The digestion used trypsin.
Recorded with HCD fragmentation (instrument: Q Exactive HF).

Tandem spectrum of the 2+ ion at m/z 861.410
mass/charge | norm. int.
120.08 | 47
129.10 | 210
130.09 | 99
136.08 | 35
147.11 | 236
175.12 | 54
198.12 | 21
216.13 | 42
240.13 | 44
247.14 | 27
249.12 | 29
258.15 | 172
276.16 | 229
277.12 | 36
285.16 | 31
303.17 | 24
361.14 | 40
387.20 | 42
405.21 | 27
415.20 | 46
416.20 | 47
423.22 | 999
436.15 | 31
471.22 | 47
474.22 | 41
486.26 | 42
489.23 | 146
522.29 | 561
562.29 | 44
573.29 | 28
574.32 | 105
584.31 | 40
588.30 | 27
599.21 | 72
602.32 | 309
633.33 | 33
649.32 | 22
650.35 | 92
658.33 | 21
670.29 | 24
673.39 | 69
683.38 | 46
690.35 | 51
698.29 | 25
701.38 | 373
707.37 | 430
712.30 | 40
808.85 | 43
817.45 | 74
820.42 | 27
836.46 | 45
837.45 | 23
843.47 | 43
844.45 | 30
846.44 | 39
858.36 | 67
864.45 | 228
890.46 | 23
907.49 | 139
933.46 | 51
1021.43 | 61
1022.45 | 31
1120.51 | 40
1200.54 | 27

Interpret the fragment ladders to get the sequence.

Precursor neutral mass is 1720.805 Da (m/z 861.410, charge state 2+).

The y series goes from the C-terminus, and its starting value is water plus a proton (19.018):
y1 147.11: +128.09 = K
y2 276.16: +129.05 = E
y3 423.22: +147.06 = F
y4 522.29: +99.07 = V
y5 650.35: +128.06 = Q
y6 707.37: +57.02 = G
y7 858.36: +150.99 = C(+47.98)
y8 1021.43: +163.07 = Y
y9 1120.51: +99.08 = V
MH+ exceeds the last y ion by 601.30, corresponding to a gap of unknown composition

The b series is read from the N-terminus and starts from a proton (1.007):
b2 216.13: +215.12 = a mass that would fit K + S
b3 303.17: +87.04 = S
b? 489.23: +186.06 = a mass that would fit W, or A + D, or E + G
b? 602.32: +113.09 = L/I
b? 701.38: +99.06 = V
b? 864.45: +163.07 = Y

What the steps support is {215.12}S{186.06}LVYC(triox)GQVFEK; they leave the rest open. L stands for leucine or isoleucine, which have the same mass.

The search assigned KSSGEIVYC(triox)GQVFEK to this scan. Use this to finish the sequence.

215.12 = KS (calculated 215.127)
186.06 = GE (calculated 186.064)
Calculated mass 1720.798 Da; observed 1720.805 Da.

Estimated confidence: high, 90%
What each peak is:
| m/z | ion |
|---|---|
| 423.22 | y3 |
| 522.29 | y4 |
| 707.37 | y6 |
| 701.38 | b7 |
| 602.32 | b6 |
| 147.11 | y1 |
| 276.16 | y2 |
| 864.45 | b8 |
| 129.10 | y1-18 |
| 258.15 | y2-18 |
| 489.23 | b5 |
| 574.32 | a6 |
| 130.09 | y1-17 |
| 650.35 | y5 |
| 673.39 | a7 |
| 858.36 | y7 |
| 1021.43 | y8 |
| 690.35 | y6-17 |
| 471.22 | b5-18 |
| 120.08 | imm F |
| 683.38 | b7-18 |
| 836.46 | a8 |
| 216.13 | b2 |
| 1120.51 | y9 |
| 361.14 | int SSGE |
| 584.31 | b6-18 |
| 846.44 | b8-18 |
| 277.12 | int FE |
| 136.08 | imm Y |
| 633.33 | y5-17 |
| 285.16 | b3-18 |
| 436.15 | int C(triox)GQV |
| 249.12 | int FE-28 |
| 247.14 | int VF |
| 405.21 | y3-18 |
| 303.17 | b3 |
| 198.12 | b2-18 |